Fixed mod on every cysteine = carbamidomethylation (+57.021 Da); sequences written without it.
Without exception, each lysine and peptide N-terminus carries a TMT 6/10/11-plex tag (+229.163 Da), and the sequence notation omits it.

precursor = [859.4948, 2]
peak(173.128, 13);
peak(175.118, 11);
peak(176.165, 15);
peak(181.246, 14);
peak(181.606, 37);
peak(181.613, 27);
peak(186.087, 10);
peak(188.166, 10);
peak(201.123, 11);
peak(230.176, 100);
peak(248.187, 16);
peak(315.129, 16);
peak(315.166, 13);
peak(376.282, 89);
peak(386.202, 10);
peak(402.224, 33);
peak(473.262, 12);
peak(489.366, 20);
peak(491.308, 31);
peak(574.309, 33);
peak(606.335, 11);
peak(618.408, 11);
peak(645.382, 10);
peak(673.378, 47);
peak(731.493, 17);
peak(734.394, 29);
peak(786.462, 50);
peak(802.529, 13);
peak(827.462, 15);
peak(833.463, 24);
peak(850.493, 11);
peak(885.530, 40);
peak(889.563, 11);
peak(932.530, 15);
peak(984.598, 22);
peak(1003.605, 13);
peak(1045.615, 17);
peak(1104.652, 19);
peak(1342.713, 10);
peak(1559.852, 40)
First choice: GDATVLVVGADDK, confident, 99%
Elemental formula: C69[13C]8H130N16[15N]2O25
Matched intensity: 54%
Cleavages seen: 10 of 12
Protein match: Multidrug efflux pump subunit AcrA (acrA, P0AE07)
Location: 319-331
Protein's organism: Escherichia coli
Precursor neutral mass: 1716.975 Da
Residues whose order the peaks leave open: G1-D2, G9-A10
Ion assignments: {"173.13": "TV-CO internal", "201.12": "TV internal", "376.28": "y1", "402.22": "b2", "473.26": "b3", "491.31": "y2", "574.31": "b4", "606.34": "y3", "645.38": "a5", "673.38": "b5", "734.39": "y5", "786.46": "b6", "833.46": "y6", "850.49": "precursor-H2O(2+)", "885.53": "b7", "932.53": "y7", "984.60": "b8", "1045.62": "y8", "1342.71": "b12"}

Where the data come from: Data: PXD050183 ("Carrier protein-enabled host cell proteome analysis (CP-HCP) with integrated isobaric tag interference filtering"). The specimen is from Escherichia coli. Proteolytic enzyme: trypsin. Instrument and fragmentation method: Orbitrap Fusion, HCD.